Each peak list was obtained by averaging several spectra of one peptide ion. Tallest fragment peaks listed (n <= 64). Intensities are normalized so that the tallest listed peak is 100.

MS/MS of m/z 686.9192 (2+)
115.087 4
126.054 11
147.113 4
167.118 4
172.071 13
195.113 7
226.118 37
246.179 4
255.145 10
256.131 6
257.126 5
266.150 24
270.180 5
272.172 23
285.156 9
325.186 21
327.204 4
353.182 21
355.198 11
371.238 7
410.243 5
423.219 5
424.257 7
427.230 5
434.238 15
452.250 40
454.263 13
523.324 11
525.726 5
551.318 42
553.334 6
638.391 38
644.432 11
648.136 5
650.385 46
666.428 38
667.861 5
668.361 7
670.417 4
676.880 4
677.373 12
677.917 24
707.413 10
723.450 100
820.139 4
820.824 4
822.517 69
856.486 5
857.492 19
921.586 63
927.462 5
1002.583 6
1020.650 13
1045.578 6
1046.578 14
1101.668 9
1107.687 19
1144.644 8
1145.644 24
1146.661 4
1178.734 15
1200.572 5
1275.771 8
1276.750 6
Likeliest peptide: PPASVVVGPVVVPR (prob. 0.99)
Modifications: none; Formula: C64H109N17O16; Calculated mass: 1371.8238 Da
Fragment assignments: 272.172 y2+, 371.238 y3+, 666.428 y6+, 723.450 y7+, 822.517 y8+, 921.586 y9+, 1020.650 y10+, 1107.687 y11+, 1275.771 y13+, 638.391 y13++, 195.113 b2+, 266.150 b3+, 353.182 b4+, 452.250 b5+, 551.318 b6+, 650.385 b7+, 707.413 b8+, 1101.668 b12+, 255.145 y2-NH3+, 434.238 b5-H2O+, 167.118 a2+, 325.186 a4+, 424.257 a5+, 523.324 a6+, 677.917 parent-H2O++, 256.131 internal-PAS, 355.198 internal-PASV, 454.263 internal-PASVV, 553.334 internal-PASVVV

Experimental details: Organism: Mus musculus. Note that fragmentation was by HCD.